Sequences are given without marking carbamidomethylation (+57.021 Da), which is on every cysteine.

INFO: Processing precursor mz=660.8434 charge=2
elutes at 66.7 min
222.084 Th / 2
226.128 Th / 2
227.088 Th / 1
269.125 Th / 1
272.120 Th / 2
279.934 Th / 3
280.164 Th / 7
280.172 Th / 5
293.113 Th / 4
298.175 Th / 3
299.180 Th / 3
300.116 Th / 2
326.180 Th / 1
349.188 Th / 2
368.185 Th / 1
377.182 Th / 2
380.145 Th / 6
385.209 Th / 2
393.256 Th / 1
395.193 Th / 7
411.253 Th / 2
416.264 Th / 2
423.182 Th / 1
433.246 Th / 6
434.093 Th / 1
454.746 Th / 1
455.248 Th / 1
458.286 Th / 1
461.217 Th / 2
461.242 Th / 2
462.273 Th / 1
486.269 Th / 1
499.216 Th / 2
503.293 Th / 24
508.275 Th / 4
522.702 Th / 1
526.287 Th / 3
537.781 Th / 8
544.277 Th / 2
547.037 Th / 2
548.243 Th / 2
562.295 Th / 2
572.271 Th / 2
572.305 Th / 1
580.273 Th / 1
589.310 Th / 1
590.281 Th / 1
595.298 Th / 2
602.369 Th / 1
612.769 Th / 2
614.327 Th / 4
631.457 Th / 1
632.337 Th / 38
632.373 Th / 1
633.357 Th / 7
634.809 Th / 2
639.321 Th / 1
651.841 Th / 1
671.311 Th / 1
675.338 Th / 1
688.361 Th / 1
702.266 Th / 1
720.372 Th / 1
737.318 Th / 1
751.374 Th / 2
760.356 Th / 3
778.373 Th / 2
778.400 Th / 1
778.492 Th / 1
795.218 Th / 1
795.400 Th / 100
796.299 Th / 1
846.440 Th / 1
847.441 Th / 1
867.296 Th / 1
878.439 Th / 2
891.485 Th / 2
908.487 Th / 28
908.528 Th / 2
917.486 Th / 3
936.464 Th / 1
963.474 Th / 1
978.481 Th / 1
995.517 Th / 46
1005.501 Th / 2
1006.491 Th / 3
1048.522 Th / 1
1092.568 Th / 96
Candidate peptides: {"LDPSIYESLQR": "very high"}
Molecular formula: C58H93N15O20 | Monoisotopic mass: 1319.6721 Da | Share of listed intensity explained: 76% | Bond coverage: 7 of 10 | Protein match: RuvB-like helicase 1 (rvb1, Q9C0X6) | Taxon: Schizosaccharomyces pombe | Precursor neutral mass: 1319.672 Da | Order not fixed by the main ion series: L1-D2, L9-R11
Peak annotations:
  293.113 internal YE
  298.175 a3+
  380.145 internal YES
  395.193 b4-H2O+
  416.264 y3+
  454.746 y7++
  455.248 y7++ 13C
  461.242 internal PSIY
  486.269 y4-NH3+
  503.293 y4+
  508.275 b5-H2O+
  526.287 b5+
  537.781 y9-H2O++
  590.281 internal PSIYE
  595.298 y10-H2O++
  614.327 y5-H2O+
  632.337 y5+
  651.841 p-H2O++
  778.373 y6-NH3+
  795.400 y6+
  908.487 y7+
  978.481 y8-NH3+
  995.517 y8+
  1092.568 y9+

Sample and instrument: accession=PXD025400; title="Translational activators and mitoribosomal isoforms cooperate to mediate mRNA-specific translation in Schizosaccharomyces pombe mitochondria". Origin (species): Schizosaccharomyces pombe 927. Anti-cMyc immunoprecipitation from mitochondria (Mg2+), short SDS-PAGE migration, Coomassie staining, in-gel trypsin digestion; nanoElute C18 Aurora column 100 min gradient, timsTOF Pro PASEF DDA, m/z 100-1700. The sample: material: mitochondria; extract: anti-cMyc immunoprecipitate. Protein cleavage by trypsin. The mass spectrometer was timsTOF Pro.